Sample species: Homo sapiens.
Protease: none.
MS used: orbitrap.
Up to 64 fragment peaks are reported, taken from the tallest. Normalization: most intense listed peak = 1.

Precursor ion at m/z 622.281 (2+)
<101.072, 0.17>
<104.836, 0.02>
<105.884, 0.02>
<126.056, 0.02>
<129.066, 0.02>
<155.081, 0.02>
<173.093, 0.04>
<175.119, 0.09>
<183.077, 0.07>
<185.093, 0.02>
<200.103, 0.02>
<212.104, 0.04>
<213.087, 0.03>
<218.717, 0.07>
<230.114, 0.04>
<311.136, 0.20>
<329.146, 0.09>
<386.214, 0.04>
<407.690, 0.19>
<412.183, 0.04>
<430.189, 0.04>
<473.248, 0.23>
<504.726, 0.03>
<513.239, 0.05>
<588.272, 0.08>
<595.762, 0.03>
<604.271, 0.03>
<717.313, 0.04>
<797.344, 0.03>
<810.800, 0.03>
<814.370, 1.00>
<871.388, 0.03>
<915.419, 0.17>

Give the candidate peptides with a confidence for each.
EAQTPEDSPNR (99%)

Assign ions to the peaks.
101.072 -> Q immonium | 173.093 -> a2 | 175.119 -> y1 | 183.077 -> b2-H2O | 185.093 -> int. SP | 200.103 -> int. AQ | 212.104 -> int. PN | 230.114 -> int. QT | 311.136 -> b3-H2O | 329.146 -> b3 | 386.214 -> y3 | 407.690 -> y7^2 | 412.183 -> b4-H2O | 430.189 -> b4 | 473.248 -> y4 | 513.239 -> y9-H2O^2 | 588.272 -> y5 | 717.313 -> y6 | 797.344 -> y7-NH3 | 814.370 -> y7 | 915.419 -> y8

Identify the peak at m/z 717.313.
m/z 717.313 is assigned as y6, that is, the last 6 residues (EDSPNR), charge 1+.

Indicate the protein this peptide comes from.
Trans-Golgi network integral membrane protein 2 (TGOLN2, O43493), residues 143 to 153.

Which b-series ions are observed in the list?
b3 and b4.

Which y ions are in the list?
y1, y3, y4, y5, y6, y7 and y8.